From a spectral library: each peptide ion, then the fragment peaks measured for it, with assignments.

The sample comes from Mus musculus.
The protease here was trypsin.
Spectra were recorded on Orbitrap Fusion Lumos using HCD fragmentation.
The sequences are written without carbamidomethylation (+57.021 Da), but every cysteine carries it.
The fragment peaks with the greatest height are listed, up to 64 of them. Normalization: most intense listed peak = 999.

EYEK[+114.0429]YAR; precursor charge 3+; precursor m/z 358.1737
102.055 258 a1
110.071 135
115.050 92
116.071 37
129.102 164
136.076 710 immonium Y
136.088 36
141.103 305
143.071 64
147.113 45
158.093 87 y1-NH3
161.997 166
175.119 428 y1
202.087 62
207.113 54
216.007 37
217.107 484
229.130 92 y2-NH3
235.107 39
237.966 41
237.993 37
240.134 61
246.132 42
246.156 661 y2
246.180 46
247.107 782
247.148 65
247.164 96
248.159 81
258.144 37
259.146 39
260.647 60
265.118 169 a2
269.161 87
275.102 171 b2-H2O
288.008 65
288.202 207
297.155 71
297.672 333
304.652 47
307.176 40
309.161 60
315.166 73
321.193 79
324.677 125
330.226 161
337.511 116
353.187 253
361.244 79
374.183 40
392.194 56 y3-NH3
403.233 78
409.218 999 y3
424.249 62
432.760 230
474.328 49
481.286 161
486.264 44
537.314 143
594.335 53
602.420 40
646.292 39 b4-H2O
648.345 75
666.358 49
Confidence: 90%